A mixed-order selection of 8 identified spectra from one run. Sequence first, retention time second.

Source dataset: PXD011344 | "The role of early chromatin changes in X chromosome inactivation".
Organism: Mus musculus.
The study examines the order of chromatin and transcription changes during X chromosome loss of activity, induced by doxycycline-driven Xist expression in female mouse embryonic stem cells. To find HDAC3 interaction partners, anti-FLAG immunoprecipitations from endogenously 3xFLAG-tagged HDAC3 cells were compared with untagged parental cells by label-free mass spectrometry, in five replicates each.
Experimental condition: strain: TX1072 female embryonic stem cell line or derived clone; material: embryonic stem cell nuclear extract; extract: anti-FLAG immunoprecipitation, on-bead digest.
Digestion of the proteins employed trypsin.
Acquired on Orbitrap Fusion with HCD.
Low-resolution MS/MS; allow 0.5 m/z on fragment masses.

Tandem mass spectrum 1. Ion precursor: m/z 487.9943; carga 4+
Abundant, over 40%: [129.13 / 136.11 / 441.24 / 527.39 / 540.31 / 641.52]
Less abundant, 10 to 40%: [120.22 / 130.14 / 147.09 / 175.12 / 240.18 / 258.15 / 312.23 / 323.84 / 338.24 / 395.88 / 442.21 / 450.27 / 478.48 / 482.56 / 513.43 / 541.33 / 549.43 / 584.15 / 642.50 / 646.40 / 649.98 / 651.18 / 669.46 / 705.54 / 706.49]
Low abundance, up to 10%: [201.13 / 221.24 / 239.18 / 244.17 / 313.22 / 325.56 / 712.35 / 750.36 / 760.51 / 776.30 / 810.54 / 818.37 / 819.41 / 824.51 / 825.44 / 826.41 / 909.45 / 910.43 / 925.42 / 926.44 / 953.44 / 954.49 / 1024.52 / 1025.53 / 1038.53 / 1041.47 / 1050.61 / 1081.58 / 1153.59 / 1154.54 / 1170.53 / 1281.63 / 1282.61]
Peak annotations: Y immonium = 136.11; y1 = 175.12; y3²⁺ = 221.24; b2-H2O = 240.18; b2 = 258.15; b3-NH3 = 312.23; y2 = 338.24; y3 = 441.24; y3 isotope = 442.21; b9²⁺ = 527.39; y4 = 540.31; y4 isotope = 541.33; b10²⁺ = 584.15; b11²⁺ = 641.52; b6 = 669.46; b12²⁺ = 705.54; b7 = 825.44; b8 = 954.49; b11 = 1281.63; b11 isotope = 1282.61
Rank 1: KEAENPREVLDQVCYR (prob. 0.99)
Recorded at 36.0 min

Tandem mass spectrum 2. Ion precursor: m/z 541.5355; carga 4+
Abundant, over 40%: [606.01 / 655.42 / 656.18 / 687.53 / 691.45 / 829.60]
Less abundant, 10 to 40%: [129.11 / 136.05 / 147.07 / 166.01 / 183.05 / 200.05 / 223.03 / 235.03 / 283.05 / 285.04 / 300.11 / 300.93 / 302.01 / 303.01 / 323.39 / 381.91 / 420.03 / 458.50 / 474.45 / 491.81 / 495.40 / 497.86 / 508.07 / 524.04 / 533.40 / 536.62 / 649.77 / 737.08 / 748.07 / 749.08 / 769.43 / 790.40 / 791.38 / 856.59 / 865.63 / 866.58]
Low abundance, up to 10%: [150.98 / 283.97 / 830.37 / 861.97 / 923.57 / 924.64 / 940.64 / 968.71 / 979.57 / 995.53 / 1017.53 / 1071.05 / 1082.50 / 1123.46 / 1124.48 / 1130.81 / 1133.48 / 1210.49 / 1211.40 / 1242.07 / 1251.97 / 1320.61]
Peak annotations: y1-H2O = 129.11; Y immonium = 136.05; y1 = 147.07; b2-NH3 = 183.05; b2 = 200.05; y14³⁺ = 491.81; y5 = 495.40; y10²⁺ = 497.86; y12²⁺ = 606.01; b13²⁺ = 649.77; y19³⁺ = 655.42; y13²⁺ = 687.53; b7 = 691.45; y14²⁺ = 737.08; b8 = 790.40; b8 isotope = 791.38; y17-H2O²⁺ = 856.59; y17²⁺ = 865.63; y9 = 923.57; y9 isotope = 924.64
Rank 1: AQPHASVVYSEAGKDKGPPPK (prob. 0.99)
Recorded at 7.9 min

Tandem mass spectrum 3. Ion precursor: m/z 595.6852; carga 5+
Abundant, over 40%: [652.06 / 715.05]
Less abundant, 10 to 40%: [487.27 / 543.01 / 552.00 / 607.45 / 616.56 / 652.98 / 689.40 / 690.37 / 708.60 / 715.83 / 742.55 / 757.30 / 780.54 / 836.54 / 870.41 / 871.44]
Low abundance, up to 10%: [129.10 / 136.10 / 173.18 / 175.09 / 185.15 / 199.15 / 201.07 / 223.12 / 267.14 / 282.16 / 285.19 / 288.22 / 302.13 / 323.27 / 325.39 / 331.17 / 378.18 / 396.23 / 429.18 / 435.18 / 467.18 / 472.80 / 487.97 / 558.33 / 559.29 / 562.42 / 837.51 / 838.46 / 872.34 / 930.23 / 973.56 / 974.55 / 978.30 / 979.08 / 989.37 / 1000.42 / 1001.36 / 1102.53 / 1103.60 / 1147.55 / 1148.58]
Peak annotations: y1 = 175.09; b3 = 282.16; y2 = 288.22; b4 = 429.18; y8²⁺ = 487.27; y9²⁺ = 552.00; b5 = 558.33; y10²⁺ or y16³⁺ = 616.56; y11²⁺ = 652.06; y6 = 689.40; y12²⁺ = 708.60; b13²⁺ = 715.05; b7 = 757.30; b14²⁺ = 780.54; y7 = 836.54; y7 isotope = 837.51; b8 = 870.41; b8 isotope = 871.44; y8 = 973.56; y8 isotope = 974.55; y9 = 1102.53
Rank 1: SGHFEQAIKEGEDMIAEEHFGSEKIR (prob. 0.99)
Recorded at 54.8 min

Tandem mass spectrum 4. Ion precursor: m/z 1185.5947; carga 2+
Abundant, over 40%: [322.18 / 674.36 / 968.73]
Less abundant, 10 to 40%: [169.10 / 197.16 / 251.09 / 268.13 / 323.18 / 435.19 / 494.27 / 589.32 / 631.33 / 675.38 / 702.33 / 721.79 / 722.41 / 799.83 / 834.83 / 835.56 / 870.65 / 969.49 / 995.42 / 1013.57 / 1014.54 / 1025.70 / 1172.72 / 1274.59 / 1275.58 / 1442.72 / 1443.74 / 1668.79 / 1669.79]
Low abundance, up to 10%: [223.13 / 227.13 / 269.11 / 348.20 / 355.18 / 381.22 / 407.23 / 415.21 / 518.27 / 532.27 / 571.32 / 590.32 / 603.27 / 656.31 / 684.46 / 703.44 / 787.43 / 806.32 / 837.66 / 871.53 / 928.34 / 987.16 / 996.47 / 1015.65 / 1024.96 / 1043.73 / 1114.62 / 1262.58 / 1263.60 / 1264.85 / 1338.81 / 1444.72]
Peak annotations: a2 = 223.13; b2 = 251.09; b3 = 322.18; a4 = 407.23; b4 = 435.19; b5 = 532.27; a6 = 603.27; b6 = 631.33; y6-H2O = 656.31; y6 = 674.36; y6 isotope = 675.38; b7-H2O = 684.46; b7 = 702.33; b7 isotope = 703.44; y14²⁺ = 721.79; y7 = 787.43; y16²⁺ = 834.83; y17²⁺ = 870.65; b9 = 928.34; y19²⁺ = 968.73; y9-H2O = 995.42; y9 = 1013.57; y9 isotope = 1014.54; y20²⁺ = 1024.96; y10 = 1114.62; y12 = 1274.59; y12 isotope = 1275.58; y14 = 1442.72; y14 isotope = 1443.74; y16 = 1668.79; y16 isotope = 1669.79
Rank 1: SYALPVAPEPAGCTPELPGEMIK (prob. 0.99)
Recorded at 87.4 min

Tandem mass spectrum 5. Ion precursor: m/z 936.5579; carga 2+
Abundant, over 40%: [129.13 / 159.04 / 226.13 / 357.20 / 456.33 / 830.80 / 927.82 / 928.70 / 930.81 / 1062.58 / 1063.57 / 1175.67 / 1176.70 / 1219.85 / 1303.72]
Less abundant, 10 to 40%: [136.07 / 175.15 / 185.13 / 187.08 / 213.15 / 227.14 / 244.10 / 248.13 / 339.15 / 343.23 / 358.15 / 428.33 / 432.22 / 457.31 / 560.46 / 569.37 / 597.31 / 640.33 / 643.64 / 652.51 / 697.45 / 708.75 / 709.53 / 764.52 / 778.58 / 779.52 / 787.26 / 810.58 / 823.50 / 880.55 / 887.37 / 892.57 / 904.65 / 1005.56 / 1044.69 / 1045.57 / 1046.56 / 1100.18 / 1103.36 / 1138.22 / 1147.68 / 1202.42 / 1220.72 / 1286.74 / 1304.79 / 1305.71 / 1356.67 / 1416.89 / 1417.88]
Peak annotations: y1 = 175.15; a2 = 185.13; b2 = 213.15; b4-H2O = 339.15; b4 = 357.20; a5 = 428.33; y3 = 432.22; b5 = 456.33; b5 isotope = 457.31; y4 = 560.46; b6 = 569.37; y11²⁺ = 652.51; b7 = 697.45; y6 = 778.58; y14²⁺ = 787.26; b8 = 810.58; y15²⁺ = 830.80; prec-H2O²⁺ = 927.82; y8 = 1005.56; y9-NH3 = 1045.57; y9 = 1062.58; y9 isotope = 1063.57; b12-H2O = 1147.68; y10 = 1175.67; y10 isotope = 1176.70; y11-NH3 = 1286.74; y11 = 1303.72; y11 isotope = 1304.79; y12 = 1416.89; y12 isotope = 1417.88
Rank 1: VISGVLQLGNIAFKKER (prob. 0.99)
Recorded at 52.3 min

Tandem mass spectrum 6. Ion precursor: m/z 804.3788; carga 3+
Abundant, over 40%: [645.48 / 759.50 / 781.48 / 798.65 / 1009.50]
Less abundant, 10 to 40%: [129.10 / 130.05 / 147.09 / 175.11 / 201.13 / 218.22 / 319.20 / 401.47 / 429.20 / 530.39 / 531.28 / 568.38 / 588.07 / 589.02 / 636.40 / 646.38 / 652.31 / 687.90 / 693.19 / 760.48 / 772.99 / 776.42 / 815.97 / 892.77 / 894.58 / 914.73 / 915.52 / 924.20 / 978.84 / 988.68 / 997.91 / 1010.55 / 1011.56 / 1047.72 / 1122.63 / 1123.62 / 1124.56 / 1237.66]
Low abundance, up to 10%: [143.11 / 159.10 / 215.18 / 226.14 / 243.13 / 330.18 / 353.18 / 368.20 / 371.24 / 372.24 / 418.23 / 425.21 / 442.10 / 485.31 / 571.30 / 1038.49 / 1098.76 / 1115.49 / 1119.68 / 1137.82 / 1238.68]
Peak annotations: y1-H2O = 129.10; y1 = 147.09; b2 = 175.11; y2-NH3 = 201.13; y2 = 218.22; y3 = 319.20; b4-NH3 = 371.24; y4 = 418.23; b8²⁺ = 429.20; b10²⁺ = 530.39; b11²⁺ = 588.07; b12-H2O²⁺ = 636.40; b12²⁺ or b6 = 645.48; y6 = 652.31; b14²⁺ = 759.50; y7 = 781.48; prec-H2O³⁺ = 798.65; b15²⁺ = 815.97; y8 = 894.58; b17²⁺ = 924.20; b18-H2O²⁺ = 988.68; b18²⁺ = 997.91; y9 = 1009.50; y9 isotope = 1010.55; y10 = 1122.63; y10 isotope = 1123.62; y11 = 1237.66; y11 isotope = 1238.68
Rank 1: SSGREKPDSDDDLDIESFVTAK (prob. 0.99)
Recorded at 48.4 min

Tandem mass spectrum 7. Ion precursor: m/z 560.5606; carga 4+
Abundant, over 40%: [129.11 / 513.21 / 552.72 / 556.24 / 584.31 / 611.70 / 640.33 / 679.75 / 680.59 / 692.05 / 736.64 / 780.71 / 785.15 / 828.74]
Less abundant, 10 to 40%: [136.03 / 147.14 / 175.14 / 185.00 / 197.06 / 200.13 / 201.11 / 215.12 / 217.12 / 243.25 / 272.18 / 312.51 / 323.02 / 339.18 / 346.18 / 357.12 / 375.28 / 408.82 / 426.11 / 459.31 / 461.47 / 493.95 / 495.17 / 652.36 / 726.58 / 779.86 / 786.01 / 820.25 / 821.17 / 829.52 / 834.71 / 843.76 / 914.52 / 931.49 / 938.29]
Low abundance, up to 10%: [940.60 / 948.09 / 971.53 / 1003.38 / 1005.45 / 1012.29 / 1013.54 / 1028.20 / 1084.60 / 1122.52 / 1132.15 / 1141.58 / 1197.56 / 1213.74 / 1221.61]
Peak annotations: a1 or y1-H2O = 129.11; Y immonium = 136.03; y1 = 147.14; b3²⁺ = 185.00; y2-H2O = 200.13; b2 = 272.18; y4 = 346.18; b4 = 426.11; y5 = 459.31; b5-H2O = 495.17; b5 = 513.21; y16³⁺ = 552.72; prec-H2O⁴⁺ = 556.24; b6 = 584.31; y13²⁺ = 679.75; y14²⁺ = 736.64; y15²⁺ = 779.86; b15²⁺ = 785.15; y16²⁺ = 828.74; b16²⁺ or y8 = 834.71; y9-NH3 = 914.52; y9 = 931.49; y10-NH3 = 1013.54
Rank 1: RDPGSAPSLGDRVPYVIIGAAK (prob. 0.99)
Recorded at 53.8 min

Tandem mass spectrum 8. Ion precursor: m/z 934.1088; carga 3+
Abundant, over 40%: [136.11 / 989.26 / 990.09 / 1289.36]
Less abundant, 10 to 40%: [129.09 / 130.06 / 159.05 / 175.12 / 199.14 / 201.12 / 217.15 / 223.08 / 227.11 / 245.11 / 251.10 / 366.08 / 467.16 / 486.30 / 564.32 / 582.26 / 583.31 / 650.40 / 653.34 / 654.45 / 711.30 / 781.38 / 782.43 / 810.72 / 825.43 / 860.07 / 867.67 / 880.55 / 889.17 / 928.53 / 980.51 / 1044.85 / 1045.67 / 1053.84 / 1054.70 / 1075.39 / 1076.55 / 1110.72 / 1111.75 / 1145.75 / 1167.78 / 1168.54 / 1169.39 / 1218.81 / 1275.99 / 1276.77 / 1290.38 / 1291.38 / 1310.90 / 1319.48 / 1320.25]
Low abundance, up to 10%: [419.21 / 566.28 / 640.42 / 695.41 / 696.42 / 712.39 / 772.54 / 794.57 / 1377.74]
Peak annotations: Y immonium = 136.11; y1 = 175.12; a2 = 223.08; b2 = 251.10; b3 = 366.08; b4 = 467.16; y4 = 566.28; b5 = 582.26; y5 = 653.34; y5 isotope = 654.45; b6 = 695.41; y6 = 781.38; y6 isotope = 782.43; y13²⁺ = 810.72; y7 = 928.53; y16²⁺ = 989.26; y17²⁺ = 1053.84; y8 = 1075.39; y19²⁺ = 1167.78; y21²⁺ = 1275.99; y22²⁺ = 1319.48; y11 = 1377.74
Rank 1: YSDTDIEPFLKNSSQFFQSYVER (prob. 0.99)
Recorded at 94.3 min